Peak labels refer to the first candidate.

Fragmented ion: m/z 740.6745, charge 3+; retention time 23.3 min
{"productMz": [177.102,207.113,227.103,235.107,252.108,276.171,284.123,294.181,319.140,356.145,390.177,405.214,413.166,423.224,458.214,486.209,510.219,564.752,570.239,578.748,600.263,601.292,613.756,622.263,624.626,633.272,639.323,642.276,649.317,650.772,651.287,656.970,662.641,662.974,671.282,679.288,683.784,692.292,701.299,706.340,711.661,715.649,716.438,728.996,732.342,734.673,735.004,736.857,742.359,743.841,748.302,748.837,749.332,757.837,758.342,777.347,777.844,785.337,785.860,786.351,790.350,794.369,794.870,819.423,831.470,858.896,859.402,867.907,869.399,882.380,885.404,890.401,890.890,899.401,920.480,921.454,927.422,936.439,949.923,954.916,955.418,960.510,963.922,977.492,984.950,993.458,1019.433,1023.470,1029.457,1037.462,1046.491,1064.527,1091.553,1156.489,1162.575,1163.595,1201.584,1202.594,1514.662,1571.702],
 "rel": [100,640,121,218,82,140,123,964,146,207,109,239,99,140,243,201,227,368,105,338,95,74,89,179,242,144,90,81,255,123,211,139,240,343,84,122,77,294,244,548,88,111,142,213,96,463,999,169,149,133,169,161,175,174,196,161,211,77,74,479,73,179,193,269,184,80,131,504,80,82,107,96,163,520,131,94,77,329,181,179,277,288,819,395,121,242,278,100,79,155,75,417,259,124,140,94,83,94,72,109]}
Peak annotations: 294.181 y2 +FK, 423.224 y3 +E, 649.317 y5 +PE, 706.340 y6 +G, 819.423 y7 +L, 920.480 y8 +T, 977.492 y9 +G, 1064.527 y10 +S, 1201.584 y11 +H, 601.292 y11²⁺, 736.857 y13²⁺ +RD, 794.369 y14²⁺ +D, 867.907 y15²⁺ +F, 936.439 y16²⁺ +H, 624.626 y16³⁺, 993.458 y17²⁺ +N, 662.641 y17³⁺, 711.661 y18³⁺ +F, 235.107 b2 +SF, 486.209 b4 +NH, 633.272 b5 +F, 748.302 b6 +D, 1019.433 b8 +RD, 510.219 b8²⁺, 1156.489 b9 +H, 578.748 b9²⁺, 622.263 b10²⁺ +S, 650.772 b11²⁺ +G, 701.299 b12²⁺ +T, 1514.662 b13 +L, 757.837 b13²⁺, 1571.702 b14 +G, 786.351 b14²⁺, 899.401 b16²⁺ +PE, 963.922 b17²⁺ +E, 1037.462 b18²⁺ +F, 276.171 y2-H2O, 405.214 y3-H2O, 785.860 y14-NH3²⁺, 858.896 y15-H2O²⁺, 859.402 y15-NH3²⁺, 927.422 y16-H2O²⁺, 984.950 y17-NH3²⁺, 570.239 b9-NH3²⁺, 613.756 b10-NH3²⁺, 692.292 b12-H2O²⁺, 748.837 b13-H2O²⁺, 749.332 b13-NH3²⁺, 777.347 b14-H2O²⁺, 777.844 b14-NH3²⁺, 890.401 b16-H2O²⁺, 890.890 b16-NH3²⁺, 954.916 b17-H2O²⁺, 955.418 b17-NH3²⁺, 207.113 a2, 458.214 a4, 734.673 precursor-H2O³⁺, 735.004 precursor-NH3³⁺, 227.103 internal PE, 252.108 internal NH, 284.123 internal GPE, 356.145 internal PEE, 413.166 internal GPEE, 662.974 y17³⁺ iso1, 758.342 b13²⁺ iso1, 794.870 y14²⁺ iso1, 1202.594 y11 iso1
Best hit: SFNHFDRDHSGTLGPEEFK
Posterior probability: 99%
Modified residues: none; Mass error: -0.7 ppm; Bond coverage: 16 of 18; Protein: Alpha-actinin-1 (ACTN1, P12814); Species: Homo sapiens
Probable second peptide in the scan: GFNAMEDAQTLRK (2+), giving 319.140 b3, 390.177 b4, 716.438 y6, 831.470 y7, 960.510 y8, 1091.553 y9

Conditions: The sample was obtained from Homo sapiens. The sample: run type: fraction series; strain: Hep3B; material: cells; health: hepatocellular carcinoma; method: Q Exactive, data-dependent LC-MS/MS; fraction: fraction 2. Frag. method: HCD.